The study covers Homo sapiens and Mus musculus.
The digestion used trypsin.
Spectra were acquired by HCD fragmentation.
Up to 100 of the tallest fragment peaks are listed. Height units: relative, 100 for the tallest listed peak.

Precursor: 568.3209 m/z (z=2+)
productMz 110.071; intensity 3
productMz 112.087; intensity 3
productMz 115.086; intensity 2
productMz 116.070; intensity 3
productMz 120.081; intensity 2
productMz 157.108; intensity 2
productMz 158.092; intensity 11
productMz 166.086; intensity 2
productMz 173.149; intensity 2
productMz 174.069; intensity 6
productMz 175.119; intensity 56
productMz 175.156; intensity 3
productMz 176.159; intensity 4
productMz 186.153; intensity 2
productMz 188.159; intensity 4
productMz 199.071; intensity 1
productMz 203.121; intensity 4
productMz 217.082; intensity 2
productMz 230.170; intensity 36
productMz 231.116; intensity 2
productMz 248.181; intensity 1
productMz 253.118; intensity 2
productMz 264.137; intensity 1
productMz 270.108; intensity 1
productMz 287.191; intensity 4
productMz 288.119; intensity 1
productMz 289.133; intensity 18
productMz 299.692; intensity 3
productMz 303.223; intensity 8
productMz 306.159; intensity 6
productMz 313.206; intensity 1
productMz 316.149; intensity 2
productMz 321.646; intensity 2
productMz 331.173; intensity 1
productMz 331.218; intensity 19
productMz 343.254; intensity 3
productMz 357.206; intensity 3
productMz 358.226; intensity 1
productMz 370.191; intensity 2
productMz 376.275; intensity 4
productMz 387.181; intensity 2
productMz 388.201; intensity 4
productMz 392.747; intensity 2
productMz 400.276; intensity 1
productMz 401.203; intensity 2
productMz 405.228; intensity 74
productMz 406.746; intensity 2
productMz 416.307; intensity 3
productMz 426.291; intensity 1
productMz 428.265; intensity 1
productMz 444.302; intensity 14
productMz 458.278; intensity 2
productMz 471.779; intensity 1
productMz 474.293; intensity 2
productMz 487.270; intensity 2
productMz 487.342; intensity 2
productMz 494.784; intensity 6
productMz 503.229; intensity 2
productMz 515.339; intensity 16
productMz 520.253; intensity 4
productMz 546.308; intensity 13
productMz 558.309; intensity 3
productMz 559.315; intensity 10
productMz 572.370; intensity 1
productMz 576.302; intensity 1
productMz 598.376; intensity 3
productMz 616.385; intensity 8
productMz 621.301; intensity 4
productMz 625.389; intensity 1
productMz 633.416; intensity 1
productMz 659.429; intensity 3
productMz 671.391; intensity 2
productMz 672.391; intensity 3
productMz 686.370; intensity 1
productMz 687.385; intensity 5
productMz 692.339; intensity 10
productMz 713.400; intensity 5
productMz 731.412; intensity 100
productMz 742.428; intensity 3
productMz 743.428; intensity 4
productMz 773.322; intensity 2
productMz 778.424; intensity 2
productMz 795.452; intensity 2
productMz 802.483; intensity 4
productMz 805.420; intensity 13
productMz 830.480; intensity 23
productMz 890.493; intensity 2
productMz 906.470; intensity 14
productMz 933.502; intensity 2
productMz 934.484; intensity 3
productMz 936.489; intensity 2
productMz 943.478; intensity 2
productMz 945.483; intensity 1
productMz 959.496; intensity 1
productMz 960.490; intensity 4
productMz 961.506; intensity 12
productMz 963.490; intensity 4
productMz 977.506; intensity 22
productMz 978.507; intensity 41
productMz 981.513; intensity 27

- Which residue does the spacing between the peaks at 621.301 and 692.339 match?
  The peaks are 71.038 apart, matching alanine (A) with residue mass 71.037.

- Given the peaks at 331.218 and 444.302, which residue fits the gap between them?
  The gap amounts to 113.084; the matching residue is leucine or isoleucine (L/I) at residue mass 113.084.

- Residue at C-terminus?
  Residue: arginine (R).

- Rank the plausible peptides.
  (tmt)-TLATDVMR, 0.99

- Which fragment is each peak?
  112.087 = immonium R-NH3, 157.108 = y1-H2O, 158.092 = y1-NH3, 175.119 = y1, 199.071 = internal TD-H2O, 203.121 = internal VM-CO, 217.082 = internal TD, 230.170 = tag ion, 231.116 = internal VM, 270.108 = internal ATD-H2O, 288.119 = internal ATD, 289.133 = y2-NH3, 303.223 = a1, 306.159 = y2, 316.149 = internal TDV, 331.218 = b1, 388.201 = y3-NH3, 401.203 = internal LATD, 405.228 = y3, 416.307 = a2, 426.291 = b2-H2O, 444.302 = b2, 487.342 = a3, 503.229 = y4-NH3, 515.339 = b3, 520.253 = y4, 559.315 = parent-H2O(2+), 598.376 = b4-H2O, 616.385 = b4, 621.301 = y5, 692.339 = y6, 713.400 = b5-H2O, 731.412 = b5, 802.483 = a6, 805.420 = y7, 830.480 = b6

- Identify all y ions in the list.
  y1, y2, y3, y4, y5, y6 and y7.